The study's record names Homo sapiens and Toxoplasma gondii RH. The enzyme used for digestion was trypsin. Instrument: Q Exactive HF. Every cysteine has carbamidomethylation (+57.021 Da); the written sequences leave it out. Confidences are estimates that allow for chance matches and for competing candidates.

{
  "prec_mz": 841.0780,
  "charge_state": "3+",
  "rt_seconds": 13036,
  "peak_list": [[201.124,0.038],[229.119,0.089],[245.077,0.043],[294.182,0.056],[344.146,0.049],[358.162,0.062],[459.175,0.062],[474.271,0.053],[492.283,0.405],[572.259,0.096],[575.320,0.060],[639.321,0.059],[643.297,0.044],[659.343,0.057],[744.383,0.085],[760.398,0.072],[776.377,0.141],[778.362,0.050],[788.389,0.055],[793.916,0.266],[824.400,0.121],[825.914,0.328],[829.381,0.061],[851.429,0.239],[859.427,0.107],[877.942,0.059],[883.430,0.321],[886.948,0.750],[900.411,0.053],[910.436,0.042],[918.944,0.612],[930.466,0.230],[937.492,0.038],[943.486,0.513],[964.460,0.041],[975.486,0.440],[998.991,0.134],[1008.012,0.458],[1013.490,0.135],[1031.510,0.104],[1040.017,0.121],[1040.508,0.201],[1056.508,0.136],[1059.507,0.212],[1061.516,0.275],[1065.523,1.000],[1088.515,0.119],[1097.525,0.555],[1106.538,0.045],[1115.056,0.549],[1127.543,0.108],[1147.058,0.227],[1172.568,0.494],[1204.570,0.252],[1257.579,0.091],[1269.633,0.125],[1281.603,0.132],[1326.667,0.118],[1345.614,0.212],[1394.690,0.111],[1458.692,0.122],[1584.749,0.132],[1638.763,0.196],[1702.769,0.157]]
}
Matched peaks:
294.182: y2
492.283: y4
639.321: y5
824.400: y7
937.492: y8
776.377: y13 2+
825.914: y14 2+
883.430: y15 2+
918.944: y16 2+
975.486: y17 2+
1040.017: y18 2+
1097.525: y19 2+
1147.058: y20 2+
1204.570: y21 2+
229.119: b2
572.259: b5
1326.667: b12
1584.749: b14
474.271: y4-H2O
575.320: y5-CH4SO
760.398: y7-CH4SO
744.383: y13-CH4SO 2+
793.916: y14-CH4SO 2+
851.429: y15-CH4SO 2+
886.948: y16-CH4SO 2+
910.436: y16-NH3 2+
943.486: y17-CH4SO 2+
1008.012: y18-CH4SO 2+
1031.510: y18-NH3 2+
1065.523: y19-CH4SO 2+
1088.515: y19-H2O 2+
1115.056: y20-CH4SO 2+
1172.568: y21-CH4SO 2+
201.124: a2
344.146: int. VDE
358.162: int. DEL
459.175: int. DVDE
Plausible peptides:
1) IDVDELADVAEREEINAM(+15.99)PTFK - secure, 99%
Modifications: oxidation on M18; Molecular formula: C108H173N27O40S; Monoisotopic mass: 2520.2054 Da; Precursor error: +2.7 ppm; Intensity explained: 74%; Bonds covered: 15 of 21; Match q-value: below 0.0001; Source protein: Thioredoxin (BN1205_013920, A0A0F7UN03); Location: 58-79; Protein's organism: Toxoplasma gondii; Observed mass: 2520.212 Da